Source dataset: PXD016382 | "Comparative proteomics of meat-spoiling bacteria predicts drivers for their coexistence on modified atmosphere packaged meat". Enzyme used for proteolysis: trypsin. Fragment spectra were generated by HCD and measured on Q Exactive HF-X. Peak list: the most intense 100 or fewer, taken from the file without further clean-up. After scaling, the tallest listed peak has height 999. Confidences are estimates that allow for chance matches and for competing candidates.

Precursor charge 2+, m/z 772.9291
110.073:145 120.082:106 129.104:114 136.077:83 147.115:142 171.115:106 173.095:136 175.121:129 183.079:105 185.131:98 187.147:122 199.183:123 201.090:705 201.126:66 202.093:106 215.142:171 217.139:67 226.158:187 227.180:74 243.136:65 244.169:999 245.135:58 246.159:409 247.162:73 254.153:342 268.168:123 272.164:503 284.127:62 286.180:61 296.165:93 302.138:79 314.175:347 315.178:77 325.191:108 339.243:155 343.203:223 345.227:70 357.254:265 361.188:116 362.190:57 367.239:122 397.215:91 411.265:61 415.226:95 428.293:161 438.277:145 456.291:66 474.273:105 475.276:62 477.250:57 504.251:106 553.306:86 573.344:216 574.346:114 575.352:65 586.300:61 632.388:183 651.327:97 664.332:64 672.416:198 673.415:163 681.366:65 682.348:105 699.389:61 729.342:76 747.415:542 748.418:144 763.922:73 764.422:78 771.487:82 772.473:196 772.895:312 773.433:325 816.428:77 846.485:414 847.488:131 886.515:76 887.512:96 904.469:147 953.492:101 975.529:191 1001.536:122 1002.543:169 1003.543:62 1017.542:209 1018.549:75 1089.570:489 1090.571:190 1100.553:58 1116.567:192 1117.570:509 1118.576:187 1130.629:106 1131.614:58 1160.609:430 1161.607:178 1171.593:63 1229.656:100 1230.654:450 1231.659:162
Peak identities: imm F 120.082 | y1-H2O 129.104 | y1 147.115 | b2 171.115 | int(LA) 185.131 | int(TL-CO) 187.147 | int(TL) 215.142 | y2-H2O 226.158 | y2 244.169 | b3-H2O 254.153 | int(TLA-H2O) 268.168 | b3 272.164 | int(TLA) 286.180 | y3-H2O 339.243 | int(GTLA) 343.203 | y3 357.254 | b4-H2O 367.239 | y4-NH3 411.265 | y4 428.293 | b5-H2O 438.277 | b5 456.291 | b6-NH3 553.306 | y6 632.388 | b7-H2O 681.366 | b7-NH3 682.348 | y7 747.415 | y7 M+1 748.418 | prec-H2O++ 763.922 | prec-NH3++ 764.422 | y8 846.485 | y8 M+1 847.488 | y9 975.529 | y10 1089.570 | y10 M+1 1090.571 | b11 1117.570 | b11 M+1 1118.576 | y11 1160.609 | y11 M+1 1161.607
Peptide: LGTLANEVN[+0.9840]GFALPK, probability 99%
Elemental formula: C70H113N17O22 | Mass error: +12.3 ppm | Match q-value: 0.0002 | Organism: Carnobacterium maltaromaticum | Residues the ladder does not order: L1-G2, G10-F11